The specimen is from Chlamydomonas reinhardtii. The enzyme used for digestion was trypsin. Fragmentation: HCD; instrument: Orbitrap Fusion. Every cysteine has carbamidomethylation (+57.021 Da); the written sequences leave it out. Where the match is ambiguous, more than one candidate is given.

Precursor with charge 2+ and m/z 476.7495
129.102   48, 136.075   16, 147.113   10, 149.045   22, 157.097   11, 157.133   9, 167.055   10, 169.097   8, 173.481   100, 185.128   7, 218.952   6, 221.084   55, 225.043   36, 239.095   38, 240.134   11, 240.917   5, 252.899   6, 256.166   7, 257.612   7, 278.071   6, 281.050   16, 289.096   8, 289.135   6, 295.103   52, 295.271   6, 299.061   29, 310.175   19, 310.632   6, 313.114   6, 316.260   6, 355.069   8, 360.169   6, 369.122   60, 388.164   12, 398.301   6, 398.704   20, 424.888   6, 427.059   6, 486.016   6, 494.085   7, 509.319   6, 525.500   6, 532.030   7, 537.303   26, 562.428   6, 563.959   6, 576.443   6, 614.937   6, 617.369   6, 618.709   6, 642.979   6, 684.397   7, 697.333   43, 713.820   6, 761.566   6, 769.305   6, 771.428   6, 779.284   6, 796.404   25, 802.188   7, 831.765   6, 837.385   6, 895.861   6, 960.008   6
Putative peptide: GVVCGAVYK
Chance of being right: 99%
Alternatives: none
Modified residues: only the fixed ones | Calculated monoisotopic mass: 951.4848 Da | Error: -0.4 ppm | Matched intensity: 26% | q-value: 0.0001 | From protein: Uncharacterized protein (CHLRE_16g680700v5, A8J3W1) | Precursor neutral mass: 951.484 Da | Stretches of unproven order: G1-V2, G5-V7
Ions assigned:
| m/z | ion |
|---|---|
| 129.10 | a2+ |
| 697.33 | y6+ |
| 537.30 | y5+ |
| 796.40 | y7+ |
| 398.70 | y7++ |
| 310.18 | y2+ |
| 136.08 | imm(Y) |
| 388.16 | internal-VCGA |
| 157.10 | b2+ |
| 147.11 | y1+ |
| 289.10 | internal-CGA |
| 256.17 | b3+ |